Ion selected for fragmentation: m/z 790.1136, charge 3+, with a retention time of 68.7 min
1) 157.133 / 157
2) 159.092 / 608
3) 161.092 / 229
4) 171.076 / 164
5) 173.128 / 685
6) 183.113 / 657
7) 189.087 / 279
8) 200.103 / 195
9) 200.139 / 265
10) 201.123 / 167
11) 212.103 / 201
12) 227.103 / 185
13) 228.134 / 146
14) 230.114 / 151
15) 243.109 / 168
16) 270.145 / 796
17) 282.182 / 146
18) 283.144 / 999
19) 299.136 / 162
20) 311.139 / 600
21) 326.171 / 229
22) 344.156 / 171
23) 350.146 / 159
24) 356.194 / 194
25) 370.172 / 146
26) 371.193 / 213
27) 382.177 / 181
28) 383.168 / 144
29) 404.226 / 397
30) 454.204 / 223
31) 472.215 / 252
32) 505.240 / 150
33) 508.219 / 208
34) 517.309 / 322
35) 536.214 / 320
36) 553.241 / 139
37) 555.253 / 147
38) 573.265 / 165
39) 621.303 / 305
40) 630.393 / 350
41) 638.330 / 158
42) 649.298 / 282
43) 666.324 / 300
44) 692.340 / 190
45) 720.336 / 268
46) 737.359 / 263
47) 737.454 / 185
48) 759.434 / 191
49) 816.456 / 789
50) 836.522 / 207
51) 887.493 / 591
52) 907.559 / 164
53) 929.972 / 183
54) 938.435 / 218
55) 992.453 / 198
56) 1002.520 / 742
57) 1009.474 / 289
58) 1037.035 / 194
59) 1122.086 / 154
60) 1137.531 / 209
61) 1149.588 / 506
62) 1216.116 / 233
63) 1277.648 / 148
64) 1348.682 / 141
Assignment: IAPEVLKAVVAQFDAGELITQR, 0.99
Modified residues: none
Molecular formula: C107H178N28O32
Theoretical neutral mass: 2367.3162 Da
Precursor error: +1.2 ppm
Share of listed intensity explained: 27%
Bonds covered: 11 of 21
Organism: Drosophila melanogaster
Cleavage: one end was not made by the enzyme
Residues whose order the peaks leave open: I1-P3, E4-V10, T20-R22
Fragment ions: 404.226 is y3 +TQR, 517.309 is y4 +I, 630.393 is y5 +L, 759.434 is y6 +E, 816.456 is y7 +G, 887.493 is y8 +A, 1002.520 is y9 +D, 1149.588 is y10 +F, 1277.648 is y11 +Q, 1348.682 is y12 +A, 282.182 is b3 +IAP, 157.133 is a2, 326.171 is PEV internal, 371.193 is AGEL internal

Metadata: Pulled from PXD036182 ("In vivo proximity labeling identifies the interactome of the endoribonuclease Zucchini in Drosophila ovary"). The biological material was derived from Drosophila melanogaster. The digestion used trypsin. Precursors were fragmented using HCD; instrument: Orbitrap Eclipse.